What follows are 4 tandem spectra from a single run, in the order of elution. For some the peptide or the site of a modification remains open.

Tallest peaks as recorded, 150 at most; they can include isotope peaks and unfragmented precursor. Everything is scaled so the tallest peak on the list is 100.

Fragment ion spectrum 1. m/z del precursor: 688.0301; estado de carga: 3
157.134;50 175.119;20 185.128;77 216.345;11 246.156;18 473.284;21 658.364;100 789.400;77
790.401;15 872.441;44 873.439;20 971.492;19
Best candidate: IAATKLKEGDVM[Oxidation]MGQQVAR, 80%; alternatively IAATKLKEGDVMM[Oxidation]GQQVAR, 10%
Too few site-determining ions to place the modification firmly.
From protein: Prostaglandin reductase 1 (PTGR1, A0A9L0S2F1)
Position in protein: 52-70
Measured neutral mass: 2061.068 Da
Peak identities under the best match: [(175.119, "y1"), (246.156, "y2"), (473.284, "y4"), (658.364, "y6"), (789.400, "y7"), (185.128, "b2"), (872.441, "y8-CH4SO"), (157.134, "a2"), (790.401, "y7 M+1"), (873.439, "y8-CH4SO M+1")]

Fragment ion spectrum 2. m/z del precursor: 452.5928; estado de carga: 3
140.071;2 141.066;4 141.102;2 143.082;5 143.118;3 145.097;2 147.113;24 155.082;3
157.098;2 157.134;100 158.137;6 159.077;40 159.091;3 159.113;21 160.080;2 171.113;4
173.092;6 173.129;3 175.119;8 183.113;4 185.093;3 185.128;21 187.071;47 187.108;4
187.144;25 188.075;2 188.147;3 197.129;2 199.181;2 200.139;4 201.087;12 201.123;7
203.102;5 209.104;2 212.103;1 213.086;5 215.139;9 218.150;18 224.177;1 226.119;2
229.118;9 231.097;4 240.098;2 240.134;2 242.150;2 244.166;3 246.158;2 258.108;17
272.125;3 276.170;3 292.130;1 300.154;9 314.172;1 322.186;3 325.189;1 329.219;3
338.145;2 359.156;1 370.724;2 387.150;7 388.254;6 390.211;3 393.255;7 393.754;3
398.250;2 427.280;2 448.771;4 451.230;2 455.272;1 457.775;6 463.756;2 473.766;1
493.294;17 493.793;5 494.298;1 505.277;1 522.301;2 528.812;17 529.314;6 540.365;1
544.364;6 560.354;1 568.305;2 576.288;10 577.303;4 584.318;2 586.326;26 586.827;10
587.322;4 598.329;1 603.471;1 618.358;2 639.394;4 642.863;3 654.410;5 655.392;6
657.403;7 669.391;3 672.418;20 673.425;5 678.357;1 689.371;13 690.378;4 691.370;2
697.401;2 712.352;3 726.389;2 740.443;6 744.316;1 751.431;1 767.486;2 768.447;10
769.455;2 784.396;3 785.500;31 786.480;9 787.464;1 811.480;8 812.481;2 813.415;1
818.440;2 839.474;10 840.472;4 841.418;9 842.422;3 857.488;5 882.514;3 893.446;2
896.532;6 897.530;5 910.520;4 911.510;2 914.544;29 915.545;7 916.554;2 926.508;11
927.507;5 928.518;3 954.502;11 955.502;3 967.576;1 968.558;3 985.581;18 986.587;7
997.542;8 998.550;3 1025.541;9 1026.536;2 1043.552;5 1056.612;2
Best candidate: ALDAAELQRGLAK, 99%
Mass error: -0.2 ppm
Explained intensity: 62%
Measured neutral mass: 1354.757 Da
Peak identities: [(147.113, "y1"), (218.150, "y2"), (388.254, "y4"), (672.418, "y6"), (785.500, "y7"), (393.255, "y7^2+"), (914.544, "y8"), (457.775, "y8^2+"), (985.581, "y9"), (493.294, "y9^2+"), (1056.612, "y10"), (528.812, "y10^2+"), (586.326, "y11^2+"), (642.863, "y12^2+"), (185.128, "b2"), (300.154, "b3"), (1025.541, "b10"), (200.139, "y2-H2O"), (201.123, "y2-NH3"), (655.392, "y6-NH3"), (896.532, "y8-H2O"), (448.771, "y8-H2O^2+"), (967.576, "y9-H2O"), (968.558, "y9-NH3"), (157.134, "a2"), (997.542, "a10"), (143.082, "int. AA"), (143.118, "int. GL-CO"), (159.077, "int. DA-CO"), (171.113, "int. GL"), (173.092, "int. AE-CO"), (187.071, "int. DA"), (201.087, "int. AE"), (229.118, "int. LD"), (242.150, "int. LQ"), (258.108, "int. DAA"), (272.125, "int. AAE"), (314.172, "int. AEL"), (387.150, "int. DAAE"), (398.250, "int. LQR"), (455.272, "int. LQRG"), (158.137, "a2 M+1"), (160.080, "int. DA-CO M+1"), (188.075, "int. DA M+1"), (393.754, "y7^2+ M+1"), (493.793, "y9^2+ M+1"), (494.298, "y9^2+ M+2"), (529.314, "y10^2+ M+1"), (586.827, "y11^2+ M+1"), (673.425, "y6 M+1"), (897.530, "y8-H2O M+1"), (915.545, "y8 M+1"), (916.554, "y8 M+2"), (986.587, "y9 M+1"), (998.550, "a10 M+1"), (1026.536, "b10 M+1")]

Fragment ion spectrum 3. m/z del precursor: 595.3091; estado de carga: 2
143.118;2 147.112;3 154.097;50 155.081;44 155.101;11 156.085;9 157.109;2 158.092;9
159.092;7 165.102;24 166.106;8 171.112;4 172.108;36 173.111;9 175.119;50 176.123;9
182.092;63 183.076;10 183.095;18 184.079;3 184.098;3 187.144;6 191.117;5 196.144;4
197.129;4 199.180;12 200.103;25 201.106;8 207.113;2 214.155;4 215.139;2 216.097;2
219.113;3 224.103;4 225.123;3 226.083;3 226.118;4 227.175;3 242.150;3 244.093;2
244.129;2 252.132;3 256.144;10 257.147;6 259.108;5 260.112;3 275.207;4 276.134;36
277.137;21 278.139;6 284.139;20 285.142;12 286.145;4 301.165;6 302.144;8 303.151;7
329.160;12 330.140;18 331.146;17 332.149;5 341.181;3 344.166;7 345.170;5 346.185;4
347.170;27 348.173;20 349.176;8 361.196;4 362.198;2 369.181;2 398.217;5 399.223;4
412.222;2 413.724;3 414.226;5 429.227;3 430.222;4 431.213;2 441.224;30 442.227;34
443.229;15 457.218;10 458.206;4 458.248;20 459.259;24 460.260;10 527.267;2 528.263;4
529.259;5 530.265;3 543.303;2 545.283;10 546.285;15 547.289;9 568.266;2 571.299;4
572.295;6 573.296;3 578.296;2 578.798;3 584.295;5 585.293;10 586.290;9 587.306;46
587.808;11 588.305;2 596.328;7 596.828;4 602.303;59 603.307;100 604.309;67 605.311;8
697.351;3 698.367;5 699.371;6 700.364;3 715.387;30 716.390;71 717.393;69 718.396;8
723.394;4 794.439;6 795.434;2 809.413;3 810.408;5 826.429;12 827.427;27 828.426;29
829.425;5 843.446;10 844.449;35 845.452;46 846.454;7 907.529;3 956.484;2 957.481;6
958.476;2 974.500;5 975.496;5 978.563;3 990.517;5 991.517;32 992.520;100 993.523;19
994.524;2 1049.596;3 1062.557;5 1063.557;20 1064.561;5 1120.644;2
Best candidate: QAFQIGSPWR, 50%; alternatively QAFQLGSPWR, 50%
These differ only by I and L, which have the same mass.
Measured neutral mass: 1188.604 Da
Peak identities under the best match: [(175.119, "y1"), (361.196, "y2"), (458.248, "y3"), (545.283, "y4"), (602.303, "y5"), (715.387, "y6"), (843.446, "y7"), (990.517, "y8"), (200.103, "b2"), (347.170, "b3"), (157.109, "y1-H2O"), (158.092, "y1-NH3"), (441.224, "y3-NH3"), (527.267, "y4-H2O"), (584.295, "y5-H2O"), (698.367, "y6-NH3"), (182.092, "b2-H2O"), (183.076, "b2-NH3"), (329.160, "b3-H2O"), (457.218, "b4-H2O"), (458.206, "b4-NH3"), (172.108, "a2"), (159.092, "W immonium"), (173.111, "a2 M+1"), (176.123, "y1 M+1"), (183.095, "b2-H2O M+1"), (184.079, "b2-NH3 M+1"), (184.098, "b2-H2O M+2"), (201.106, "b2 M+1"), (362.198, "y2 M+1")]

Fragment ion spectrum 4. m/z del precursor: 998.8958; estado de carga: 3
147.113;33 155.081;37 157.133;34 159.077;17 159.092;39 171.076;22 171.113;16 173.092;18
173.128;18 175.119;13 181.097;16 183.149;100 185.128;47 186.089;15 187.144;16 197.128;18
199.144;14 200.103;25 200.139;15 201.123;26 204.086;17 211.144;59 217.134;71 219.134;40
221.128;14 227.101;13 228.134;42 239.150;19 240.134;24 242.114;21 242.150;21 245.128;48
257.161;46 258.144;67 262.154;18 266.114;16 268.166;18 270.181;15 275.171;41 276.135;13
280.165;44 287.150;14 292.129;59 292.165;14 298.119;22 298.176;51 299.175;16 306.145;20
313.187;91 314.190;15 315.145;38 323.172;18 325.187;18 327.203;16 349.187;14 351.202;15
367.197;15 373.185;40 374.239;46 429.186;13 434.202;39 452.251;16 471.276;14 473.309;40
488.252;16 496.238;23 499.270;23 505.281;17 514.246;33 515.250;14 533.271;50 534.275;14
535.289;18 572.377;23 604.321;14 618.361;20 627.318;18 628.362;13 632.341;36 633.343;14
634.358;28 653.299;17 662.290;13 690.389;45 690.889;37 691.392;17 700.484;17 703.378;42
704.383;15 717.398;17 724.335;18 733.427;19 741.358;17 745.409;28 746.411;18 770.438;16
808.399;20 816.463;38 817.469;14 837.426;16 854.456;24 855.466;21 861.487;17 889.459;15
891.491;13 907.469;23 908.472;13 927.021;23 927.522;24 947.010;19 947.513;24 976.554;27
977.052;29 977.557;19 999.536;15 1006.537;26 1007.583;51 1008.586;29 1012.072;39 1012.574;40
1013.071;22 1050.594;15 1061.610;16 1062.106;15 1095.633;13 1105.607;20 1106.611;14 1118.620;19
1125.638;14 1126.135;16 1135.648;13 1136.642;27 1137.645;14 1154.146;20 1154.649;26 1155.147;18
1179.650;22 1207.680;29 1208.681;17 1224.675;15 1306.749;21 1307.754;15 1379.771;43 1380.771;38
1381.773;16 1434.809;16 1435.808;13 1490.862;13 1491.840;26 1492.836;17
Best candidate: AAYQVVALPKGGRVEIEAVAVQGPLSTASL, 90%
Mass error: +3.5 ppm
Explained intensity: 21%
From protein: 2-iminobutanoate/2-iminopropanoate deaminase (LOC100147364, F7A6J6)
Position in protein: 108-137
Measured neutral mass: 2993.666 Da
Peak identities: [(219.134, "y2"), (745.409, "y8"), (306.145, "b3"), (434.202, "b4"), (533.271, "b5"), (632.341, "b6"), (703.378, "b7"), (816.463, "b8"), (927.021, "b18^2+"), (976.554, "b19^2+"), (1012.072, "b20^2+"), (1061.610, "b21^2+"), (1125.638, "b22^2+"), (1154.146, "b23^2+"), (201.123, "y2-H2O"), (1379.771, "b28-H2O^2+"), (505.281, "a5"), (534.275, "b5 M+1"), (633.343, "b6 M+1"), (704.383, "b7 M+1"), (746.411, "y8 M+1"), (817.469, "b8 M+1"), (927.522, "b18^2+ M+1"), (977.052, "b19^2+ M+1"), (977.557, "b19^2+ M+2"), (1012.574, "b20^2+ M+1"), (1013.071, "b20^2+ M+2"), (1062.106, "b21^2+ M+1"), (1126.135, "b22^2+ M+1"), (1154.649, "b23^2+ M+1"), (1155.147, "b23^2+ M+2")]

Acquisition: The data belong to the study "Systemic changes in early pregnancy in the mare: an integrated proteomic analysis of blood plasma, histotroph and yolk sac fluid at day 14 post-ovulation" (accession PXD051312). The sample is from Equus caballus. Digestion protease: trypsin. Dissociation method: HCD.